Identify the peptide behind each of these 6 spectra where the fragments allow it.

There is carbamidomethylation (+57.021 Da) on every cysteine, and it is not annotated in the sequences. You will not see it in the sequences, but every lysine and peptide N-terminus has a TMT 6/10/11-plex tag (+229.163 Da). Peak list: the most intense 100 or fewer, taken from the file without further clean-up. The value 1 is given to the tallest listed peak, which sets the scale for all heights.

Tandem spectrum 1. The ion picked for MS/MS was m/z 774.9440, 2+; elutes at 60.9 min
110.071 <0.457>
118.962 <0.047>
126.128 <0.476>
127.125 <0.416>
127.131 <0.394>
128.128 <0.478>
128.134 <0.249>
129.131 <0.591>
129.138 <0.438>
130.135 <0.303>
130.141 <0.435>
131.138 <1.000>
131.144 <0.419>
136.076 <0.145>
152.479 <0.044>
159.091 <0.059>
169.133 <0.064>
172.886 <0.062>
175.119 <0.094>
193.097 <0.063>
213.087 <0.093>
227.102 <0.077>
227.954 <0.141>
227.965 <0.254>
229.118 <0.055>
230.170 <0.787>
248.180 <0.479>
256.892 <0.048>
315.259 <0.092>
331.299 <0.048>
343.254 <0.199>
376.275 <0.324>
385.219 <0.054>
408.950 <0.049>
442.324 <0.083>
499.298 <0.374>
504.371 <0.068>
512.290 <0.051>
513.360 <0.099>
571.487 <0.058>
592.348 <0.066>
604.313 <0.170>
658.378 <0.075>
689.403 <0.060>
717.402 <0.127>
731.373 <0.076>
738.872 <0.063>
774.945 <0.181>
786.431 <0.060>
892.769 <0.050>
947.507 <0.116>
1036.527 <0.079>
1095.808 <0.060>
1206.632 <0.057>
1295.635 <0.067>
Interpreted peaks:
m/z 126.128: tag reporter
m/z 127.125: tag reporter
m/z 127.131: tag reporter
m/z 128.128: tag reporter
m/z 128.134: tag reporter
m/z 129.131: tag reporter
m/z 129.138: tag reporter
m/z 130.135: tag reporter
m/z 130.141: tag reporter
m/z 131.138: tag reporter
m/z 131.144: tag reporter
m/z 159.091: immonium W
m/z 230.170: intact tag
m/z 315.259: a1
m/z 343.254: b1
m/z 376.275: y1
m/z 442.324: b2
m/z 513.360: b3
m/z 592.348: y3
m/z 774.945: precursor++
m/z 1036.527: y7
m/z 1206.632: y9
First choice: IVAGNSWTDK (prob. 65%) or other (prob. 35%)
Measured neutral mass: 1547.873 Da

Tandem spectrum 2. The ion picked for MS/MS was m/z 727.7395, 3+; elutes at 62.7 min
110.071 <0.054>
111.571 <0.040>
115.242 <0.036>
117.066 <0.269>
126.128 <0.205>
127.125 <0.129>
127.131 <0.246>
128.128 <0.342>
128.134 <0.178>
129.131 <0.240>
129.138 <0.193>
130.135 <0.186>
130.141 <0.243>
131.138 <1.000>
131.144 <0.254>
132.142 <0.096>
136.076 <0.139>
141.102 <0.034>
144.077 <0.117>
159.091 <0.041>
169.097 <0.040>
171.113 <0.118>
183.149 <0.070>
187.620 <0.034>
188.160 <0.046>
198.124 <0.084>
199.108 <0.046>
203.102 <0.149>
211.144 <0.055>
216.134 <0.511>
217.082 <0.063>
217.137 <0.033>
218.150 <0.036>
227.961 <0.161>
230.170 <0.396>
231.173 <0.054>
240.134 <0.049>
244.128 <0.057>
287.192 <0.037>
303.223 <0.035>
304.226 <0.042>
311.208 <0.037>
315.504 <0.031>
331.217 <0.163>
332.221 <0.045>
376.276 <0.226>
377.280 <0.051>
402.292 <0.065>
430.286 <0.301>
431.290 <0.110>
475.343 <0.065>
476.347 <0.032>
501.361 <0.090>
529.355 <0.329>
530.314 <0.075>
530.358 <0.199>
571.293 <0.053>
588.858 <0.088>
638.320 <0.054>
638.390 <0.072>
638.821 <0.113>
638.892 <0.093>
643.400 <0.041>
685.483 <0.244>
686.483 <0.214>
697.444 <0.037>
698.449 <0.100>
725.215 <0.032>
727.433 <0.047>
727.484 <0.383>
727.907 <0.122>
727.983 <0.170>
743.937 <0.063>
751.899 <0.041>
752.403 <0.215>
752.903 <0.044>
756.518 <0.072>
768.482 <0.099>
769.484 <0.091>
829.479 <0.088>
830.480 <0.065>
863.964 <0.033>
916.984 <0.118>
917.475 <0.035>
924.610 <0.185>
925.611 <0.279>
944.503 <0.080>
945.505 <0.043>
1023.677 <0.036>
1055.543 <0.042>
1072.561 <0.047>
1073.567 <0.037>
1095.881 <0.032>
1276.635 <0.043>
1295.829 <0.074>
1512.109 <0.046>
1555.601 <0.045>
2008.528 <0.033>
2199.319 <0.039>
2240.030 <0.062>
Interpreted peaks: no assignments
First choice: no confident match
Measured neutral mass: 2180.197 Da

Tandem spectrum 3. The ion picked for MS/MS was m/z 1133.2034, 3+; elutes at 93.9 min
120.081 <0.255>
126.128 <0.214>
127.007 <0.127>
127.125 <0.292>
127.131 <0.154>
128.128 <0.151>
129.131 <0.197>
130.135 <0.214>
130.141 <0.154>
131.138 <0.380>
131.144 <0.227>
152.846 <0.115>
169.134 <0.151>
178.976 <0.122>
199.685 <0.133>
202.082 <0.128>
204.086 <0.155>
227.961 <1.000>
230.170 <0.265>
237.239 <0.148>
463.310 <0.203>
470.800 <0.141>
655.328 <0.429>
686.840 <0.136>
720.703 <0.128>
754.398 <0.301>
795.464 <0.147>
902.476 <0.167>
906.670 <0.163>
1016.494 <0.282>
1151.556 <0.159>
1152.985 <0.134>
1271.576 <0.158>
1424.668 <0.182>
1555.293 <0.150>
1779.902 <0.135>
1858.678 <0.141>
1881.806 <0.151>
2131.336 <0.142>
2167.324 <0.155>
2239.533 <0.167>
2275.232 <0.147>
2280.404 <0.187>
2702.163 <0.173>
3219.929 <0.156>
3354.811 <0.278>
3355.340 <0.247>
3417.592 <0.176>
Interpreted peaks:
m/z 120.081: immonium F
m/z 126.128: tag reporter
m/z 127.125: tag reporter
m/z 127.131: tag reporter
m/z 128.128: tag reporter
m/z 129.131: tag reporter
m/z 130.135: tag reporter
m/z 130.141: tag reporter
m/z 131.138: tag reporter
m/z 131.144: tag reporter
m/z 230.170: intact tag
m/z 463.310: y2
m/z 655.328: b3
m/z 754.398: b4
m/z 1016.494: b6
m/z 1271.576: b9-H2O
m/z 1424.668: y10
First choice: FYDVFDADSVNSSTPVGGFYVDCYSK (prob. 60%) or other (prob. 40%)
Measured neutral mass: 3396.588 Da

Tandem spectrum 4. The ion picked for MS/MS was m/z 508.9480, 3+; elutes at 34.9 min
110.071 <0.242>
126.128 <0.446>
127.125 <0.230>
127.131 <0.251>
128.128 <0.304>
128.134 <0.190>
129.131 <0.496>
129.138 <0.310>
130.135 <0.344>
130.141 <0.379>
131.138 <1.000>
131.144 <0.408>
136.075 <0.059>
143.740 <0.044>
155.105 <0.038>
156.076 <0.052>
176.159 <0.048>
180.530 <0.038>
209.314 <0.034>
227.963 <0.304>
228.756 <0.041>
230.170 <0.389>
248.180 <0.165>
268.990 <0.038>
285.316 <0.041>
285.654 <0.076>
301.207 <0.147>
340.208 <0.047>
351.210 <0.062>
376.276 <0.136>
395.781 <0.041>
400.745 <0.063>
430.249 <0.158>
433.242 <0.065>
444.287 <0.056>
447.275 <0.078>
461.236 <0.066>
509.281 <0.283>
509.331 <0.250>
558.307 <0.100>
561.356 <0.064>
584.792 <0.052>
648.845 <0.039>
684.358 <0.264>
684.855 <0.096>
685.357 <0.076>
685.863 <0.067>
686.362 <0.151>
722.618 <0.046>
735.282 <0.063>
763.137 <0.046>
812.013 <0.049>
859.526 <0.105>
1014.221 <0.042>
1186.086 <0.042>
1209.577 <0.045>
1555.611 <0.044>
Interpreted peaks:
m/z 126.128: tag reporter
m/z 127.125: tag reporter
m/z 127.131: tag reporter
m/z 128.128: tag reporter
m/z 128.134: tag reporter
m/z 129.131: tag reporter
m/z 129.138: tag reporter
m/z 130.135: tag reporter
m/z 130.141: tag reporter
m/z 131.138: tag reporter
m/z 131.144: tag reporter
m/z 136.075: immonium Y
m/z 230.170: intact tag
m/z 301.207: b1
m/z 376.276: y1
m/z 430.249: b2
m/z 558.307: b3
First choice: AEQYEAEVK (prob. 40%) or other (prob. 60%)
Measured neutral mass: 1523.822 Da

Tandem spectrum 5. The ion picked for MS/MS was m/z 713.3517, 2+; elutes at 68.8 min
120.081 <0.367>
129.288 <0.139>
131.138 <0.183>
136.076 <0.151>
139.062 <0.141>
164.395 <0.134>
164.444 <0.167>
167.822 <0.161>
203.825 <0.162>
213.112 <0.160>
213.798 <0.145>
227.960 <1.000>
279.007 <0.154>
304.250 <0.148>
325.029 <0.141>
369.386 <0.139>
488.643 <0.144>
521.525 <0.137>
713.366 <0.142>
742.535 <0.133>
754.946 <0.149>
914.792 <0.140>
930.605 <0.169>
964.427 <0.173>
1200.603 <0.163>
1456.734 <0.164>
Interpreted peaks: no assignments
First choice: no reliable match
Measured neutral mass: 1424.689 Da

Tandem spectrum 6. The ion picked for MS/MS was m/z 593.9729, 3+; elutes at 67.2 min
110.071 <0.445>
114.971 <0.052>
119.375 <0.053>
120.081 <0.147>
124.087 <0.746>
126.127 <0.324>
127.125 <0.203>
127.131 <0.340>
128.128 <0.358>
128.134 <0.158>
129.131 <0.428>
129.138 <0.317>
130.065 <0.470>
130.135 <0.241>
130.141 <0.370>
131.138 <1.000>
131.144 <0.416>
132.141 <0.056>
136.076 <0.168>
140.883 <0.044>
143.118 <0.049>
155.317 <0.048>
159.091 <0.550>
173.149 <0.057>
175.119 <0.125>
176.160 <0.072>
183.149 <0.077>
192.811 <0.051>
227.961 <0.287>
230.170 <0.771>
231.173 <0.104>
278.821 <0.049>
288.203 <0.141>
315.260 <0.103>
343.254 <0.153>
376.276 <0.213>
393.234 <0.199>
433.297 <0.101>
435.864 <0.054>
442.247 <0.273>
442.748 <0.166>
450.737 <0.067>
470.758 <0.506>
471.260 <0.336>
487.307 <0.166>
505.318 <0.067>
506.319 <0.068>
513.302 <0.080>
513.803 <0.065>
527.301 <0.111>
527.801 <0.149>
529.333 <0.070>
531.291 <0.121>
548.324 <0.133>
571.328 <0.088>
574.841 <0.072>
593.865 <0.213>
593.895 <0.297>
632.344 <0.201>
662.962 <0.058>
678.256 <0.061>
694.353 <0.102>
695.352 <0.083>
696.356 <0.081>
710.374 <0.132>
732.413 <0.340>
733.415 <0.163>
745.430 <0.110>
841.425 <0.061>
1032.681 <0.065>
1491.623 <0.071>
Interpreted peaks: no assignments
First choice: not identified
Measured neutral mass: 1778.897 Da

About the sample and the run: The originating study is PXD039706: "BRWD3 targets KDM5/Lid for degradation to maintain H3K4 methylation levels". The sample derives from Drosophila melanogaster. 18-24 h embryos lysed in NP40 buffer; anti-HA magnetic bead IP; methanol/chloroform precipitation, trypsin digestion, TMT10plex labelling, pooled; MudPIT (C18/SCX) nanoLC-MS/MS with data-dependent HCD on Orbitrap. Sample details: material: embryos; time: 18-24 h after egg laying; extract: anti-HA immunoprecipitation; mixed conditions: BRWD3-HA IP and Oregon-R control IP, 3 replicates each. Digestion enzyme: trypsin. Mass spectrometer Orbitrap Fusion, fragmentation HCD.